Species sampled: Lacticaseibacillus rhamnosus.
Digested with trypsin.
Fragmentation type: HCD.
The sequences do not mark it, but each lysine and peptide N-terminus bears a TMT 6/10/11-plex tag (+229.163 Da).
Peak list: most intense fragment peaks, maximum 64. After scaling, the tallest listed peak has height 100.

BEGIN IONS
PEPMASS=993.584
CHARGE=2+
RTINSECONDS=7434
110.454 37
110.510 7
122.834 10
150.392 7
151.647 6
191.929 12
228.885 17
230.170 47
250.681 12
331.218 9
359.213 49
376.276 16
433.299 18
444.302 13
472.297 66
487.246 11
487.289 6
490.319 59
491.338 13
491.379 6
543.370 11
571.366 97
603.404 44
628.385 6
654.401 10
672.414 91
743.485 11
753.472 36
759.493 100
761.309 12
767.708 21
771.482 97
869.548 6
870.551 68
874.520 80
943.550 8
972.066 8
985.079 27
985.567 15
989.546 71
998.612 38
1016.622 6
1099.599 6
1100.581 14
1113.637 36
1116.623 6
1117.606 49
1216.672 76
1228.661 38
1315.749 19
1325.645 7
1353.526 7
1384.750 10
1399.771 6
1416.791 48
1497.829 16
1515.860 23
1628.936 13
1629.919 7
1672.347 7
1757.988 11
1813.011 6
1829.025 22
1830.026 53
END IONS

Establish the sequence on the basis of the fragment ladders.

The uncharged mass of the precursor at m/z 993.584 (2+) is 1985.153 Da.

y series, reading in from the C-terminus, initial value water plus a proton (19.018):
y1 376.276: +357.258 = K(+229.16)
y2 433.299: +57.023 = G
y3 490.319: +57.020 = G
y4 603.404: +113.085 = L/I
y? 759.493: +156.089 = a gap (could be R, or G + V, in either order)
y? 874.520: +115.027 = D
y? 1116.623: +242.103 = a gap (could be N + Q, in either order)
Final y -> MH+: 869.54 = an open gap

b ladder (N-terminus first), start = proton (1.007):
b1 359.213: +358.206 = E with the terminal +229.16
b2 472.297: +113.084 = L/I
b3 571.366: +99.069 = V
b4 672.414: +101.048 = T
b5 771.482: +99.068 = V
b6 870.551: +99.069 = V
b7 998.612: +128.061 = Q

From b 998.612, y 874.520 and the neutral mass: 114.04 = N

These steps get as far as ELVTVVQND(156.089 Da)LGGK, leaving the gaps open. Each L may be isoleucine.

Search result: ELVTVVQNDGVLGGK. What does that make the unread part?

GV accounts for the 156.089 gap (calc. 156.090).
The peptide's calculated mass is 1985.156 Da.

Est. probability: 0.99
Explained peaks: 230.17 = tag ion, 331.22 = a1, 359.21 = b1, 376.28 = y1, 433.30 = y2, 444.30 = a2, 472.30 = b2, 490.32 = y3, 543.37 = a3, 571.37 = b3, 603.40 = y4, 654.40 = b4-H2O, 672.41 = b4, 743.49 = a5, 753.47 = b5-H2O, 759.49 = y6, 771.48 = b5, 870.55 = b6, 874.52 = y7, 985.08 = prec-NH3 2+, 998.61 = b7, 1099.60 = y9-NH3, 1116.62 = y9